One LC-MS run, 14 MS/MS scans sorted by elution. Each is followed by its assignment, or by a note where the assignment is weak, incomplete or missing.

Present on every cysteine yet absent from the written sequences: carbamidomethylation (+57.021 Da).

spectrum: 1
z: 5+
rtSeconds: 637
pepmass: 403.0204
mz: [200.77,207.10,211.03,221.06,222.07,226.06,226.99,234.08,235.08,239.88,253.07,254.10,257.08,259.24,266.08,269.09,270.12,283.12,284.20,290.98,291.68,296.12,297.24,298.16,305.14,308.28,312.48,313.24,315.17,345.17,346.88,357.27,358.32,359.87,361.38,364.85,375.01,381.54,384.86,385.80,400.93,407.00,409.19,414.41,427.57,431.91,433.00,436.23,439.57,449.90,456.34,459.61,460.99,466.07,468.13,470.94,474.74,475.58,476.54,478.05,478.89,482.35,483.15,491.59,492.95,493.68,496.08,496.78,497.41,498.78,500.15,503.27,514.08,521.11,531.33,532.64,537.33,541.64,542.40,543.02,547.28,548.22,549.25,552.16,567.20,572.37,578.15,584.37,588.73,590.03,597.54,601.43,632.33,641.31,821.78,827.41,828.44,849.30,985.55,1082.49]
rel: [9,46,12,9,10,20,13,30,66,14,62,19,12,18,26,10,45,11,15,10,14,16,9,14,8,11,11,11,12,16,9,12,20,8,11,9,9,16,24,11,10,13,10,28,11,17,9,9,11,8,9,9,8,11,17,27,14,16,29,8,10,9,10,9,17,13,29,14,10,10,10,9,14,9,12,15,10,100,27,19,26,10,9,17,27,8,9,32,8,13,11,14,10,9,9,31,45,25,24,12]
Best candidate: LRPEAQPHPSAGPK(+14.02)PAESK - 0.85; or something else - 0.15
Modified residues: methylation on K14
Calculated monoisotopic mass: 2010.0647 Da
Protein match: Tight junction protein 1 (TJP1, Q07157)
Measured neutral mass: 2010.066 Da
Peak annotations:
m/z 234.08: y2
m/z 253.07: b2-NH3
m/z 270.12: b2
m/z 345.17: y3-H2O
m/z 449.90: y9++
m/z 541.64: y11++
m/z 567.20: b5
m/z 827.41: y8
m/z 985.55: y10
m/z 1082.49: y11

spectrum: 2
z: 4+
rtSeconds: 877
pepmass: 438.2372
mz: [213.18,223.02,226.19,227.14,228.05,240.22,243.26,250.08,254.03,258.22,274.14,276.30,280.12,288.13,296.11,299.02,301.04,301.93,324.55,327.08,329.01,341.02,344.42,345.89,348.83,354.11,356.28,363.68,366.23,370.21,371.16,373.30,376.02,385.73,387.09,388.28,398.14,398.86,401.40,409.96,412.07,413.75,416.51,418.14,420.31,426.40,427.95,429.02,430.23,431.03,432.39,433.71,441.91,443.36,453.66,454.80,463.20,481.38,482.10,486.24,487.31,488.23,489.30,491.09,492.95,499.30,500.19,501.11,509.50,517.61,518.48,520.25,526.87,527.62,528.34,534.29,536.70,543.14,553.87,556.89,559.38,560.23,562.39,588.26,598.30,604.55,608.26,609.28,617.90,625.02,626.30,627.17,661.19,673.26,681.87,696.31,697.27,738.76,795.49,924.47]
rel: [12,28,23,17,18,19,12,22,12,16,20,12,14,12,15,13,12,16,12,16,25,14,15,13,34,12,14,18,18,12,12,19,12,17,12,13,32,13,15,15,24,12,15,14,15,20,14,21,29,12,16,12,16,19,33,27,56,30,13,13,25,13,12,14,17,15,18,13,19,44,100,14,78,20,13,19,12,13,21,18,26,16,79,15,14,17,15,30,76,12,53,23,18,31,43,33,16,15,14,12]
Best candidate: TATPQQAQEVHEK(+14.02)LR - 0.75; or TATPQQAQEVHE(+14.02)KLR - 0.15
Positional isomers that this scan does not fully resolve.
Protein match: Triosephosphate isomerase (TPI1, P60174)
Measured neutral mass: 1748.920 Da
Peak annotations under the best match:
m/z 274.14: b3
m/z 288.13: y2
m/z 348.83: y5++
m/z 398.14: y6++
m/z 413.75: b8++
m/z 430.23: y3
m/z 463.20: y7++
m/z 499.30: b5
m/z 526.87: y8++ or y13+++
m/z 559.38: y4
m/z 562.39: y9++
m/z 609.28: b6-H2O
m/z 626.30: y10++
m/z 696.31: y5
m/z 697.27: y5 iso1
m/z 795.49: y6
m/z 924.47: y7

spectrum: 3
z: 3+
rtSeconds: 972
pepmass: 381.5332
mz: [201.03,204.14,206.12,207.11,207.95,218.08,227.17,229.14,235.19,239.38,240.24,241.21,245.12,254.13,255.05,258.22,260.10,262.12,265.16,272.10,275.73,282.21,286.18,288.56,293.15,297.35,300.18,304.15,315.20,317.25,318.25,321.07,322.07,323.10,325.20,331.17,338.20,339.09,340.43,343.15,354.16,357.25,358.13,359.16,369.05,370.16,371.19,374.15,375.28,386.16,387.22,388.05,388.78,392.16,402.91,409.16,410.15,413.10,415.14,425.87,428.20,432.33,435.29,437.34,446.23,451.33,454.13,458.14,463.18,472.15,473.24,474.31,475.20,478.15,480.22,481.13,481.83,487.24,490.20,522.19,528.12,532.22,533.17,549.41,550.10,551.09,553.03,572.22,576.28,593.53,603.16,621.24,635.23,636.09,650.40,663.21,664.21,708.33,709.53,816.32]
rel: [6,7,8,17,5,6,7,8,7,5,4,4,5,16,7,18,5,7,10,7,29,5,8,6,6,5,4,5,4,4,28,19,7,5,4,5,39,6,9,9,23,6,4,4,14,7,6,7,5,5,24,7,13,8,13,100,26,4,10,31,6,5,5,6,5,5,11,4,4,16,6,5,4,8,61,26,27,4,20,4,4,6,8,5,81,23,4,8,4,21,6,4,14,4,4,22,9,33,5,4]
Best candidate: YEK(+14.02)DIAAYR - 0.90
Modified residues: methylation on K3
Calculated monoisotopic mass: 1141.5768 Da
Measured neutral mass: 1141.578 Da
Peak annotations:
m/z 265.16: a2
m/z 275.73: b4++
m/z 293.15: b2
m/z 338.20: y2
m/z 392.16: y3-NH3
m/z 409.16: y3
m/z 410.15: y3 iso1
m/z 425.87: y7++
m/z 435.29: b3
m/z 480.22: y4
m/z 481.13: y4 iso1
m/z 490.20: y8++
m/z 550.10: b4
m/z 551.09: b4 iso1
m/z 663.21: b5
m/z 664.21: b5 iso1
m/z 708.33: y6

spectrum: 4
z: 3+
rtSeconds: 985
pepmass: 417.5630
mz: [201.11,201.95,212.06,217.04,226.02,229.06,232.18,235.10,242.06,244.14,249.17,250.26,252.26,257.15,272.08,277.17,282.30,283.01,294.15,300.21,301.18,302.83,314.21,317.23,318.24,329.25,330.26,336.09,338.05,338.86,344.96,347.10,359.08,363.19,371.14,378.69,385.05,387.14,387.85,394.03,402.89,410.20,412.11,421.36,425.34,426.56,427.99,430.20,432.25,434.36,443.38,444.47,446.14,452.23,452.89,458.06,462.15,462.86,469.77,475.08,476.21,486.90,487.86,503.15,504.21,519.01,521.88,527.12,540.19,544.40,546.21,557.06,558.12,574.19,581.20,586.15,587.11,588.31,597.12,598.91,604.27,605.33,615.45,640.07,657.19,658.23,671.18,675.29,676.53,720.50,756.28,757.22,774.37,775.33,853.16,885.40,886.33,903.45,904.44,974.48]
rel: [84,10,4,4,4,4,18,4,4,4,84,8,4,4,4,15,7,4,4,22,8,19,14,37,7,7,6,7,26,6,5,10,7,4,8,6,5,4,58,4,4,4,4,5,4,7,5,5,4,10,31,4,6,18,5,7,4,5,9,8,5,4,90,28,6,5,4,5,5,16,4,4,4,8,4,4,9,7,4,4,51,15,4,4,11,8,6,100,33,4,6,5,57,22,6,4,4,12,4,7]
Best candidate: YLAEVATGEK(+14.02)R - 0.90
Modified residues: methylation on K10
Calculated monoisotopic mass: 1249.6667 Da
Protein match: 14-3-3 protein gamma (YWHAG, P61981)
Measured neutral mass: 1249.667 Da
Peak annotations:
m/z 249.17: a2
m/z 277.17: b2
m/z 300.21: y2-NH3
m/z 302.83: y5++
m/z 317.23: y2
m/z 338.05: y6++
m/z 387.85: y7++
m/z 446.14: y3
m/z 452.23: y8++
m/z 487.86: y9++
m/z 503.15: y4
m/z 504.21: y4 iso1
m/z 544.40: y10++
m/z 604.27: y5
m/z 605.33: y5 iso1
m/z 675.29: y6
m/z 774.37: y7
m/z 775.33: y7 iso1
m/z 903.45: y8
m/z 904.44: y8 iso1
m/z 974.48: y9

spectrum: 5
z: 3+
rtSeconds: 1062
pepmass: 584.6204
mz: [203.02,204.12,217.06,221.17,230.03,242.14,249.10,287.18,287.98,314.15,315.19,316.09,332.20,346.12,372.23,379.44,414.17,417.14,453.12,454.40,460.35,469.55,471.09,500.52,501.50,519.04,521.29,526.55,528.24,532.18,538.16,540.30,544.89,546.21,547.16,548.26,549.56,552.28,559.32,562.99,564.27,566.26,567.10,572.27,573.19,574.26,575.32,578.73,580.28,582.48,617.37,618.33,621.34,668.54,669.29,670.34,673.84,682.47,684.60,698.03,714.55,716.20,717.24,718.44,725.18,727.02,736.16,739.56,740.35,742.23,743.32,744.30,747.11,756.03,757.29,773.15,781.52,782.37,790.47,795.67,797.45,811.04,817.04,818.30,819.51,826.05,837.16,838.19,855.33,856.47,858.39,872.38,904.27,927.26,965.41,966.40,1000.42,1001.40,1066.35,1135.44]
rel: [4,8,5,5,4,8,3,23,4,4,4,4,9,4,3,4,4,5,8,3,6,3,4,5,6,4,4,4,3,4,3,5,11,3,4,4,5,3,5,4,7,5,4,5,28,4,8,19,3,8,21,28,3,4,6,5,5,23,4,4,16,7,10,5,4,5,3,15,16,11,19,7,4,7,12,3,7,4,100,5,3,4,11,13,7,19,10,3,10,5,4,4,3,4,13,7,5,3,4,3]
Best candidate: not identified
Measured neutral mass: 1750.839 Da

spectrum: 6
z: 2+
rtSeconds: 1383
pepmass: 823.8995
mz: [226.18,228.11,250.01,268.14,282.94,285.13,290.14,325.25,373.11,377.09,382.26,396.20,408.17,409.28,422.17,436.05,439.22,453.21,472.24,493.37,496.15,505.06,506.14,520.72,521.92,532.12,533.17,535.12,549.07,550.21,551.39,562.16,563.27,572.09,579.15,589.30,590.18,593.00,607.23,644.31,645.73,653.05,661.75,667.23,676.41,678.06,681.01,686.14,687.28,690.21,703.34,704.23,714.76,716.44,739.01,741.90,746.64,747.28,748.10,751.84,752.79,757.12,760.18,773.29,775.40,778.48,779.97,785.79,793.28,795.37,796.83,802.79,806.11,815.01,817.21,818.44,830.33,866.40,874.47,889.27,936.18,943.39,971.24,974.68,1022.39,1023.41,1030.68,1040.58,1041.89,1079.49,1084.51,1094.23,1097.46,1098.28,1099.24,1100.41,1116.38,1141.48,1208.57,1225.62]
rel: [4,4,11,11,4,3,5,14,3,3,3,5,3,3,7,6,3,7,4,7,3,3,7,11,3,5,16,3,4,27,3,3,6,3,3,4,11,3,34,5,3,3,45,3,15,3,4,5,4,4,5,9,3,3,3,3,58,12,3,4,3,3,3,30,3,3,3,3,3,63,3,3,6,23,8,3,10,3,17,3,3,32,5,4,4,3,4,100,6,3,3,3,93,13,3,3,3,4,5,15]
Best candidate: GPP(+15.99)GPQGPP(+15.99)GPP(+15.99)GPSFR - 0.75; or something else - 0.25
Measured neutral mass: 1645.784 Da
Peak annotations:
m/z 250.01: b3-H2O
m/z 268.14: b3
m/z 325.25: b4
m/z 409.28: y3
m/z 422.17: b5
m/z 506.14: y4
m/z 520.72: y10++
m/z 532.12: b6-H2O
m/z 533.17: b6-NH3
m/z 550.21: b6
m/z 551.39: b6 iso1
m/z 563.27: y5
m/z 579.15: a7
m/z 589.30: b7-H2O
m/z 590.18: b7-NH3
m/z 607.23: b7
m/z 661.75: y13++
m/z 676.41: y6
m/z 704.23: b8
m/z 746.64: y15++
m/z 773.29: y7
m/z 795.37: y16++
m/z 815.01: parent-H2O++
m/z 817.21: b9
m/z 830.33: y8
m/z 874.47: b10
m/z 943.39: y9
m/z 1022.39: y10-H2O
m/z 1040.58: y10
m/z 1079.49: y11-H2O
m/z 1084.51: b12
m/z 1097.46: y11
m/z 1098.28: y11 iso1
m/z 1141.48: b13
m/z 1225.62: y12

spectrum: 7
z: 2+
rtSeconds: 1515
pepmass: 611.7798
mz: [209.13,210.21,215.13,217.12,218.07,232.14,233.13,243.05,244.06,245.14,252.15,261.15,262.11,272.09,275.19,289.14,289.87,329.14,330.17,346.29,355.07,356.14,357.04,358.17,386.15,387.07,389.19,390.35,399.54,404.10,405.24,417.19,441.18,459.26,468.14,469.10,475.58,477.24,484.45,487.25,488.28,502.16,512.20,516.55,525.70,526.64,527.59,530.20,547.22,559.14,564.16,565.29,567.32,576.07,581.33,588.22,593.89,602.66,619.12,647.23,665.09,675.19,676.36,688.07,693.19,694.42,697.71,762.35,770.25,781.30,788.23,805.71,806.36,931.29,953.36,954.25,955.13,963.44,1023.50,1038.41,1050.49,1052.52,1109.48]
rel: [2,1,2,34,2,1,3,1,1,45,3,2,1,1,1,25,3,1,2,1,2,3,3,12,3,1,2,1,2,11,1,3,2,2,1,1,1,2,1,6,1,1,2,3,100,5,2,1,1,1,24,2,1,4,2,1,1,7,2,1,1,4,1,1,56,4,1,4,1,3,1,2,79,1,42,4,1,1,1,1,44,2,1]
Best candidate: ATPFIECN(+0.98)GGR - 0.90
Modified residues: deamidation on N8
Calculated monoisotopic mass: 1221.5448 Da
Protein match: Collagen alpha-2(IV) chain (COL4A2, P08572)
Measured neutral mass: 1221.545 Da
Peak annotations:
m/z 252.15: b3-H2O
m/z 289.14: y3
m/z 386.15: y4-H2O
m/z 389.19: a4
m/z 404.10: y4
m/z 405.24: y4 iso1
m/z 417.19: b4
m/z 477.24: y8++
m/z 525.70: y9++
m/z 564.16: y5
m/z 565.29: y5 iso1
m/z 602.66: parent-H2O++
m/z 675.19: y6-H2O
m/z 676.36: y6-H2O iso1
m/z 693.19: y6
m/z 806.36: y7
m/z 953.36: y8
m/z 954.25: y8 iso1
m/z 1050.49: y9

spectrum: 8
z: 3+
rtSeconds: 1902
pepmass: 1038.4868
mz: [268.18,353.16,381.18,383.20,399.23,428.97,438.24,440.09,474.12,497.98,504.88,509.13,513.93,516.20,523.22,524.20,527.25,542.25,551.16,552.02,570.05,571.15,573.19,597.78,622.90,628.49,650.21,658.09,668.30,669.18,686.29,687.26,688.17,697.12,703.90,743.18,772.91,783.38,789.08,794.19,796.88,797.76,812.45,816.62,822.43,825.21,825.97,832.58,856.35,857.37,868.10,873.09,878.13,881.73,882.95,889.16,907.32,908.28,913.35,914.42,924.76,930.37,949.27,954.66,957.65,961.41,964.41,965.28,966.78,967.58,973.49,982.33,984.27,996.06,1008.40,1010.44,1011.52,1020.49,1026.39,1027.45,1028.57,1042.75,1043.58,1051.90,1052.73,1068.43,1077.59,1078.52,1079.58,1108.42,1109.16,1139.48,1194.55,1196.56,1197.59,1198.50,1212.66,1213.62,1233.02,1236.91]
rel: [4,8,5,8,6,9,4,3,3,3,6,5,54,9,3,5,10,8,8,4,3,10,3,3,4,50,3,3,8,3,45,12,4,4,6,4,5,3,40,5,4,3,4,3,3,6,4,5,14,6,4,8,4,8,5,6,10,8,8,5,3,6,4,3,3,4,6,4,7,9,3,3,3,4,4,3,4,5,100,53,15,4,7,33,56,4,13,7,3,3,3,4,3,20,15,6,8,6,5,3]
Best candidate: no reliable match
Measured neutral mass: 3112.439 Da

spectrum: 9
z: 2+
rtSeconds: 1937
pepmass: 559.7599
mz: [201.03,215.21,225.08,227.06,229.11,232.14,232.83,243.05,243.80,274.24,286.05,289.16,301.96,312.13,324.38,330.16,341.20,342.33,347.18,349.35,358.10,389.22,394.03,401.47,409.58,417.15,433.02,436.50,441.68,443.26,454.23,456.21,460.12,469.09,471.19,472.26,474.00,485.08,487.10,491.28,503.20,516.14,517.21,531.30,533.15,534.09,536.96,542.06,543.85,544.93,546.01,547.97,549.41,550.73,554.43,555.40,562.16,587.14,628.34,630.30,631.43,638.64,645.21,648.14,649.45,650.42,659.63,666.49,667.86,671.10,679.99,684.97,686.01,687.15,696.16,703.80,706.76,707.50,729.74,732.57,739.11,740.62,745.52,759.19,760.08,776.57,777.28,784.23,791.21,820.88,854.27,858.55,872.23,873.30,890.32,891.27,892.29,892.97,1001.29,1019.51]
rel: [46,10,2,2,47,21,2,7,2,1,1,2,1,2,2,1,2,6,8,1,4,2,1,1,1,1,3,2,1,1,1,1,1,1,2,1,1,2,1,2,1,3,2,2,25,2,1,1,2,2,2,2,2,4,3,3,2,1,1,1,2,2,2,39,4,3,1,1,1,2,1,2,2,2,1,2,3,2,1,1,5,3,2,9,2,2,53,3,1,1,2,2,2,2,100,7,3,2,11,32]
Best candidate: VELEDWN(+0.98)GR - 0.90
Modified residues: deamidation on N7
Calculated monoisotopic mass: 1117.5040 Da
Protein match: Fibrinogen gamma chain (FGG, P02679)
Measured neutral mass: 1117.505 Da
Peak annotations:
m/z 201.03: a2
m/z 215.21: y2-NH3
m/z 229.11: b2
m/z 232.14: y2
m/z 342.33: b3
m/z 347.18: y3
m/z 389.22: y6++
m/z 516.14: y4-NH3
m/z 533.15: y4
m/z 534.09: y4 iso1
m/z 550.73: parent-H2O++
m/z 648.14: y5
m/z 759.19: y6-H2O
m/z 760.08: y6-H2O iso1
m/z 777.28: y6
m/z 890.32: y7
m/z 891.27: y7 iso1
m/z 1001.29: y8-H2O
m/z 1019.51: y8

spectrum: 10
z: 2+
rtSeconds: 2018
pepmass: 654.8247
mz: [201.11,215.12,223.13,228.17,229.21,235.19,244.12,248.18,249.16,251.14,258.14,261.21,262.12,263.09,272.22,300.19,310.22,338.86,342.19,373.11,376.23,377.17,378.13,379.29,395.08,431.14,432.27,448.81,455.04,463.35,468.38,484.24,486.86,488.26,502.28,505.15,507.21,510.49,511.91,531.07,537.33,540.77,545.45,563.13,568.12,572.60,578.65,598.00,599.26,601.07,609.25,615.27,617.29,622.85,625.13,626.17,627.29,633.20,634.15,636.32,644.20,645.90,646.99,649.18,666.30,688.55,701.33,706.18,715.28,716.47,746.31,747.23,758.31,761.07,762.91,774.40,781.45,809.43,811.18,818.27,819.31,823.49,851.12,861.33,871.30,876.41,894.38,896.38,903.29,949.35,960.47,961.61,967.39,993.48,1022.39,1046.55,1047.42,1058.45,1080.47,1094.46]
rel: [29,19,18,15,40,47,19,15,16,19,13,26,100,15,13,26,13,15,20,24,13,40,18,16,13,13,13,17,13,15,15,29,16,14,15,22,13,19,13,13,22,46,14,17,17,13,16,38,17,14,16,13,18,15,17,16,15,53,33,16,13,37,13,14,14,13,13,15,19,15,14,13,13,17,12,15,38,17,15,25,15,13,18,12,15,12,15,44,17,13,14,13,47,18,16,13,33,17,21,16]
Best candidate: IDLADFEKN(+0.98)SR - 0.99
Modified residues: deamidation on N9
Calculated monoisotopic mass: 1307.6357 Da
Protein match: Fibrinogen-like protein 1 (FGL1, Q08830)
Measured neutral mass: 1307.635 Da
Peak annotations:
m/z 201.11: a2
m/z 229.21: b2
m/z 244.12: y2-H2O
m/z 262.12: y2
m/z 342.19: b3
m/z 377.17: y3
m/z 448.81: y7++
m/z 505.15: y4
m/z 540.77: y9++
m/z 617.29: y5-NH3
m/z 645.90: parent-H2O++
m/z 781.45: y6
m/z 896.38: y7
m/z 967.39: y8
m/z 1047.42: b9
m/z 1080.47: y9

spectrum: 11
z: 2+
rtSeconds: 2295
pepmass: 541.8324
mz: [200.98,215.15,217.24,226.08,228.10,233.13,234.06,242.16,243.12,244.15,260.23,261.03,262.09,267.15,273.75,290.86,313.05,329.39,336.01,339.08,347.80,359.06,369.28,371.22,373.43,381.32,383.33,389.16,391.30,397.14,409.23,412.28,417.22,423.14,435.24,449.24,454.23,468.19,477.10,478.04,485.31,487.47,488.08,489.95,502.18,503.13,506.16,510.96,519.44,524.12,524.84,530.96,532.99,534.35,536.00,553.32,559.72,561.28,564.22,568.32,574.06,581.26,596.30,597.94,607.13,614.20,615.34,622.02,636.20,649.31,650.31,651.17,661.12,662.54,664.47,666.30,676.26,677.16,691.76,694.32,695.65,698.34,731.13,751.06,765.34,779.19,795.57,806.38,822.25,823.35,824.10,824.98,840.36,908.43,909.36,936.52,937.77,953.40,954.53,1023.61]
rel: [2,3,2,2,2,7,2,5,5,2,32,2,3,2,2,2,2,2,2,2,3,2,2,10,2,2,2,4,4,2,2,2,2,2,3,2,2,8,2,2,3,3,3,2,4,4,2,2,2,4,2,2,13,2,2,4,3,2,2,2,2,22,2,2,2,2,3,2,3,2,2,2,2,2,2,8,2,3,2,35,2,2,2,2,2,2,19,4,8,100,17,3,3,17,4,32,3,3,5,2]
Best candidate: none found
Measured neutral mass: 1081.650 Da

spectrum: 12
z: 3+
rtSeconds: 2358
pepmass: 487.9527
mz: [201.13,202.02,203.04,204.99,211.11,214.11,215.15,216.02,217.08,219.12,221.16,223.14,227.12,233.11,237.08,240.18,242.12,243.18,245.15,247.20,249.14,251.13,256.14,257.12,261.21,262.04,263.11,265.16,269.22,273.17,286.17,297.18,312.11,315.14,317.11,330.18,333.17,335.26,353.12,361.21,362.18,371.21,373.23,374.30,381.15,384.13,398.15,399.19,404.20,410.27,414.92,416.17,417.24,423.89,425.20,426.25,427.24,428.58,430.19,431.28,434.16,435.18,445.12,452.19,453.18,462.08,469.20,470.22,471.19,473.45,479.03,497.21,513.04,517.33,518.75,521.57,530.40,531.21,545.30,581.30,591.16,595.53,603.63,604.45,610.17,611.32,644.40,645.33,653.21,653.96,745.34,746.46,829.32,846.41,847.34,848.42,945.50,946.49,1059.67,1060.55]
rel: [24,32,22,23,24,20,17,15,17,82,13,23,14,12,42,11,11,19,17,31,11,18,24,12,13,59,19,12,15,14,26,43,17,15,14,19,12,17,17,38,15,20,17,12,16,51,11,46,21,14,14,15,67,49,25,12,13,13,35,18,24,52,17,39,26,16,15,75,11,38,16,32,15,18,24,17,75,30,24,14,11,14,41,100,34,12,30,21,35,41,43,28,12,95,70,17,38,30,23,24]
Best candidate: GVVFNVTTVDLK(+14.02)R - 0.70; or GVVFNVTTVD(+14.02)LKR - 0.15; or something else - 0.15
Positional isomers that this scan does not fully resolve.
Protein match: Chloride intracellular channel protein 5 (CLIC5, Q9NZA1)
Measured neutral mass: 1460.836 Da
Peak annotations under the best match:
m/z 256.14: b3
m/z 317.11: y2
m/z 373.23: y6++
m/z 423.89: y7++
m/z 430.19: y3
m/z 473.45: y8++
m/z 530.40: y9++
m/z 545.30: y4
m/z 603.63: y10++
m/z 644.40: y5 or b12++
m/z 653.21: y11++
m/z 745.34: y6
m/z 846.41: y7
m/z 945.50: y8
m/z 1059.67: y9

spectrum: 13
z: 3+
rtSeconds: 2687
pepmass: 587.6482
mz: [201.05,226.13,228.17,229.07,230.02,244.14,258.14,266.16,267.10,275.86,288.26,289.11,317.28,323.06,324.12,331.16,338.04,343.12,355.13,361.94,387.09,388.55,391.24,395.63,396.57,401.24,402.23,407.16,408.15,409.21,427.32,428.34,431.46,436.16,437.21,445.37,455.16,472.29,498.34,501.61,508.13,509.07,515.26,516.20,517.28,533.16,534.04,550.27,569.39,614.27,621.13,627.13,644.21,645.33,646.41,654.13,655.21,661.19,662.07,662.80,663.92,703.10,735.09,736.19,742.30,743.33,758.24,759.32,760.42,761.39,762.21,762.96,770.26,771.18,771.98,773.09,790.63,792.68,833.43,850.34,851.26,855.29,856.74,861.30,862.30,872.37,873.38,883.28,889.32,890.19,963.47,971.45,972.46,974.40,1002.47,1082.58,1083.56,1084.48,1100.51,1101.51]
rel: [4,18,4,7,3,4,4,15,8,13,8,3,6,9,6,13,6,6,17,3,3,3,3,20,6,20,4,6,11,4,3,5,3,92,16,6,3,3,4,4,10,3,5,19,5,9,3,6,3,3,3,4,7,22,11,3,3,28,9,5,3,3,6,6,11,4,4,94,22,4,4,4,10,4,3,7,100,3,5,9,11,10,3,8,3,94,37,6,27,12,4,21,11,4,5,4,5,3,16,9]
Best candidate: HQGLPQEVLNEN(+0.98)LLR - 0.85; or something else - 0.15
Modified residues: deamidation on N12
Calculated monoisotopic mass: 1759.9217 Da
Protein match: Alpha-S1-casein (CSN1S1, P02662)
Measured neutral mass: 1759.923 Da
Peak annotations:
m/z 266.16: b2
m/z 323.06: b3
m/z 331.16: b6++
m/z 395.63: b7++
m/z 401.24: y3
m/z 402.23: y3 iso1
m/z 408.15: a4
m/z 436.16: b4
m/z 437.21: b4 iso1
m/z 516.20: y4
m/z 517.28: y4 iso1
m/z 533.16: b5
m/z 534.04: b5 iso1
m/z 644.21: b6-NH3
m/z 645.33: y5
m/z 646.41: y5 iso1
m/z 661.19: b6
m/z 662.07: b6 iso1
m/z 742.30: y6-NH3
m/z 743.33: y6-NH3 iso1
m/z 759.32: y6
m/z 760.42: y6 iso1
m/z 872.37: y7
m/z 873.38: y7 iso1
m/z 889.32: b8
m/z 890.19: b8 iso1
m/z 971.45: y8
m/z 972.46: y8 iso1
m/z 1002.47: b9
m/z 1100.51: y9
m/z 1101.51: y9 iso1

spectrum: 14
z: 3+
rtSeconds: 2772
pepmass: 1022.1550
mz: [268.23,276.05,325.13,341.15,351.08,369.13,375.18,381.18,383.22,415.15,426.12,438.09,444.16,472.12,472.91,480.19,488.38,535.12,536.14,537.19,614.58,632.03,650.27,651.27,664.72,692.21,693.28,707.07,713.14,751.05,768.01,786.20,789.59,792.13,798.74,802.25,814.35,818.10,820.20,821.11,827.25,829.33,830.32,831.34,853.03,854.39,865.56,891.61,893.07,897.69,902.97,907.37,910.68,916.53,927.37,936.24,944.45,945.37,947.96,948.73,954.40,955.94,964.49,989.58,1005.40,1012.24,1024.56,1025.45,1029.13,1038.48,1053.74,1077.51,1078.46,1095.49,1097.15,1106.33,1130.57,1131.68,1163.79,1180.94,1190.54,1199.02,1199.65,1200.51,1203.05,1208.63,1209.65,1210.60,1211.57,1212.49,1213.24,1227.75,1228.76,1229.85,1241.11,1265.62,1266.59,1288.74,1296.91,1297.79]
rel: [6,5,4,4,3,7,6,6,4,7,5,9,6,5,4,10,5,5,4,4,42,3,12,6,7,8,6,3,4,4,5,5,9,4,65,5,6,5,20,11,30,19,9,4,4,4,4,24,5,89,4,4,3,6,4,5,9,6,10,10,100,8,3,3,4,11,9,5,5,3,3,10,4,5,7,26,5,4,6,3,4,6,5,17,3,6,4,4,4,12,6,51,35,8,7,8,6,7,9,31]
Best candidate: GFP(+15.99)GPP(+15.99)GPDGLPGSM(+15.99)GP(+15.99)PGTPSVDHGFLVTR - 0.40; or GFPGP(+15.99)P(+15.99)GPDGLPGSM(+15.99)GP(+15.99)PGTPSVDHGFLVTR - 0.15; or GFP(+15.99)GP(+15.99)PGPDGLP(+15.99)GSMGP(+15.99)PGTPSVDHGFLVTR - 0.10; or GFP(+15.99)GP(+15.99)PGPDGLPGSM(+15.99)GPP(+15.99)GTPSVDHGFLVTR - 0.05; or something else - 0.30
Positional isomers that this scan does not fully resolve.
Measured neutral mass: 3063.443 Da
Peak annotations under the best match:
m/z 276.05: y2
m/z 472.12: b5
m/z 488.38: y4
m/z 614.58: y11++
m/z 789.59: y15-H2O++
m/z 798.74: y15++
m/z 827.25: y16++
m/z 829.33: y7
m/z 830.32: y7 iso1
m/z 854.39: b9
m/z 891.61: y17-H2O++ or y27-H2O+++
m/z 897.69: y27+++
m/z 944.45: y8
m/z 945.37: y8 iso1
m/z 954.40: y29+++
m/z 1024.56: b11
m/z 1025.45: b11 iso1
m/z 1077.51: y21++
m/z 1106.33: y22++
m/z 1130.57: y10
m/z 1212.49: y24++
m/z 1227.75: y11
m/z 1228.76: y11 iso1
m/z 1265.62: b14
m/z 1266.59: b14 iso1
m/z 1296.91: y26++

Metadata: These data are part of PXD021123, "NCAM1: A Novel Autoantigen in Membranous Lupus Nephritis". The sample analysed here came from Homo sapiens. Digested with trypsin. MS/MS on Orbitrap Fusion Lumos, fragmentation by HCD. The fragment scans are low resolution (about ±0.5 m/z).